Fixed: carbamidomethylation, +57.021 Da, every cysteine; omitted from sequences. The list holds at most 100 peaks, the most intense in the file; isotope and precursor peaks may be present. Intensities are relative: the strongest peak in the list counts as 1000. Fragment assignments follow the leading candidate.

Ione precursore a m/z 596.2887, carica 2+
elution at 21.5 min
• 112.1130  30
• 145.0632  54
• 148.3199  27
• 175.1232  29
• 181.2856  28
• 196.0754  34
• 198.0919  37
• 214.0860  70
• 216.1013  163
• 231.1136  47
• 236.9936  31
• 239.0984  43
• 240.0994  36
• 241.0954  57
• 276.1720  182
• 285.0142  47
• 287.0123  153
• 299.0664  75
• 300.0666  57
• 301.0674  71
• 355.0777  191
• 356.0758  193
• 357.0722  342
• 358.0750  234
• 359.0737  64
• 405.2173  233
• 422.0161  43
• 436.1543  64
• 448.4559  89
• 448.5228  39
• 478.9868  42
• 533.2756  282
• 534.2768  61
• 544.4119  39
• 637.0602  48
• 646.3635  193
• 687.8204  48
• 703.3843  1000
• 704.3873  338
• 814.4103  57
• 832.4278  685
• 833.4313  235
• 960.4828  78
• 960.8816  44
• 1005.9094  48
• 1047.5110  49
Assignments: 145.0632 [b(2)] | 175.1232 [y(1)] | 198.0919 [int(SQ-18)] | 214.0860 [b(3)-18] | 216.1013 [int(SQ)] | 276.1720 [y(2)] | 405.2173 [y(3)] | 533.2756 [y(4)] | 534.2768 [y(4) M+1] | 646.3635 [y(5)] | 703.3843 [y(6)] | 704.3873 [y(6) M+1] | 814.4103 [y(7)-18] | 832.4278 [y(7)] | 833.4313 [y(7) M+1] | 960.4828 [y(8)] | 1047.5110 [y(9)]
Top candidate: GSSQEGLQETR
Certainty: secure, 99%
Runners-up: n/a
Formula: C46H78N16O21
Intensity explained: 62%
Bonds covered: 9 of 10
Precursor neutral mass: 1190.563 Da

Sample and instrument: The biological material was derived from Homo sapiens. Which fragmentation method? HCD.